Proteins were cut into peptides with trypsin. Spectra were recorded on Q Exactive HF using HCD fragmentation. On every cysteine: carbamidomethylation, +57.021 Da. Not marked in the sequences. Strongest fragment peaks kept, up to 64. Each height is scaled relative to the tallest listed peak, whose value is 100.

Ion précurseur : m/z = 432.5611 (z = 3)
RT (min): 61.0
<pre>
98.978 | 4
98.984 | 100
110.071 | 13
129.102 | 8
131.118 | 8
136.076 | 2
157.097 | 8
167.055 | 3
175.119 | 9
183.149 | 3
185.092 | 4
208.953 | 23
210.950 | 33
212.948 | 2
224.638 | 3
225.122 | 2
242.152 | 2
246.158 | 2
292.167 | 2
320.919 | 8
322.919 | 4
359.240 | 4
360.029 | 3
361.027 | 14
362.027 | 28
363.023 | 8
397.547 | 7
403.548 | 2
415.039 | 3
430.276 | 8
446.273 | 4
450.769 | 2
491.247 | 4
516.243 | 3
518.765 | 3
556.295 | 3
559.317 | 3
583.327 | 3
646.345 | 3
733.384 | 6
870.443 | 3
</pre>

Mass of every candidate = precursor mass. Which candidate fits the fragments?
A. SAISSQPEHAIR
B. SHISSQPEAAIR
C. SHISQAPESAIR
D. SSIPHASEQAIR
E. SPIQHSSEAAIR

E = SPIQHSSEAAIR. The b and y ions that match come to 2 for A, 4 for B, 3 for C, 2 for D and 9 for E.

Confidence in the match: 0.99
Assigned peaks:
imm. H 110.07
a2 157.10
y1 175.12
b2 185.09
y3 359.24
y11+++ 403.55
y4 430.28
y10++ 556.30
y5 559.32
y6 646.35
y7 733.38
y8 870.44